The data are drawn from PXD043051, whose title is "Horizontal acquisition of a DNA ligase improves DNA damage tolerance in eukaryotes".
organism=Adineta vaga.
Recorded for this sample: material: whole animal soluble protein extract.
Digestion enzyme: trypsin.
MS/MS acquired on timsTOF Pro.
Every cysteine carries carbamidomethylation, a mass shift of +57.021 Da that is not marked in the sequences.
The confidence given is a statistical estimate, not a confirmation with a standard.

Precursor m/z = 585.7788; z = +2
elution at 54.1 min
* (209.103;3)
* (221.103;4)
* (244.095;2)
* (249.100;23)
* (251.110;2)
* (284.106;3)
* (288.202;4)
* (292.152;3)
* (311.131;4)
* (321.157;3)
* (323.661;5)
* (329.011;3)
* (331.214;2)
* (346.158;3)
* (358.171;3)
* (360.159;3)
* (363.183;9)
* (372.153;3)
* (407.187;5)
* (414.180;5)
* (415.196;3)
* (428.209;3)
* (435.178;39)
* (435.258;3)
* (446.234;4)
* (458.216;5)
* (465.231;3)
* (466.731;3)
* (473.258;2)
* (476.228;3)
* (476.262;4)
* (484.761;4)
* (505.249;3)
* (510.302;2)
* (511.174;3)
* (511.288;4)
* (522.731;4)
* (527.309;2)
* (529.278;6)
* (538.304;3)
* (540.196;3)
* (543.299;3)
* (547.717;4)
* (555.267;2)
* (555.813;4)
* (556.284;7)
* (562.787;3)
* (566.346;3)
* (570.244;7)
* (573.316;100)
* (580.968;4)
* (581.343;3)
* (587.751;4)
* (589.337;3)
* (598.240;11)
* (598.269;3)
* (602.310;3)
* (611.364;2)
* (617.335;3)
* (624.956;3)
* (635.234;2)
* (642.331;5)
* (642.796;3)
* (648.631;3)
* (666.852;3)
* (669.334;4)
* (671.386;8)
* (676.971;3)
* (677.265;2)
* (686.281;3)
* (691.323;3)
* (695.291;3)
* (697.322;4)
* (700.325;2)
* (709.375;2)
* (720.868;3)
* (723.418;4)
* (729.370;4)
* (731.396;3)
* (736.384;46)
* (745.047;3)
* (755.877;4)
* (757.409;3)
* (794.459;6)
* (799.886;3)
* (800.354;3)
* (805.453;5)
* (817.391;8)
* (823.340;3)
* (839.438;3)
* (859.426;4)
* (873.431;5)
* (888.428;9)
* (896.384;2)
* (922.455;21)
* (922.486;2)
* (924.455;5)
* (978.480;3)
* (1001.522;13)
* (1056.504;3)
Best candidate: (-17.03)-QHWYPLMGR
How sure: 99%
Formula: C55H75N15O12S; Theoretical neutral mass: 1169.5440 Da; Intensity explained: 49%; Cleavages seen: 5 of 8
Peaks accounted for:
mz,ion
221.103,a2+
249.100,b2+
346.158,y3-NH3+
363.183,y3+
407.187,a3+
435.178,b3+
476.262,y4+
505.249,internal YPLM
556.284,y5-NH3+
570.244,a4+
573.316,y5+
598.240,b4+
695.291,b5+
736.384,y6+
922.455,y7+